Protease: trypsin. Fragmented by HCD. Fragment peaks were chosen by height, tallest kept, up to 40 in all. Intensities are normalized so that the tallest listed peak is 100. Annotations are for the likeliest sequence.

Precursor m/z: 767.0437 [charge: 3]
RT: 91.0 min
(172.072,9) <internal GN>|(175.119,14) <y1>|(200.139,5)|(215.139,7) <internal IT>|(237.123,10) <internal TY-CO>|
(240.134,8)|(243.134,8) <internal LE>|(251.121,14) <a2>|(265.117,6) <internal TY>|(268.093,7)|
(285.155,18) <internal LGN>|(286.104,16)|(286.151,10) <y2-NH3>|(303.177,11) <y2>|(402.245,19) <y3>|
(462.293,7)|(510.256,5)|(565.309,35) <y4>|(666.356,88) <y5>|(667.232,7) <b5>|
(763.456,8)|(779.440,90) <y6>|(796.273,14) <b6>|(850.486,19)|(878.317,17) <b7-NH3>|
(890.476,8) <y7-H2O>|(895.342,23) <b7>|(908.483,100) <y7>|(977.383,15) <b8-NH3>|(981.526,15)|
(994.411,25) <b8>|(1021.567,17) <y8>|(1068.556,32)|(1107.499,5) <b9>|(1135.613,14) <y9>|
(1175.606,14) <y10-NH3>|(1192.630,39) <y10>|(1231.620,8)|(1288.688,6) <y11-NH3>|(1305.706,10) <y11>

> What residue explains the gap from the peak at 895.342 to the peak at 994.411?
For a gap of 99.069, the match is valine (V), with residue mass 99.068.

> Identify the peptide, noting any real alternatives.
{"MFNNC[Carbamidomethyl]EVVLGNLEITYVQR": "almost certain, 99%"}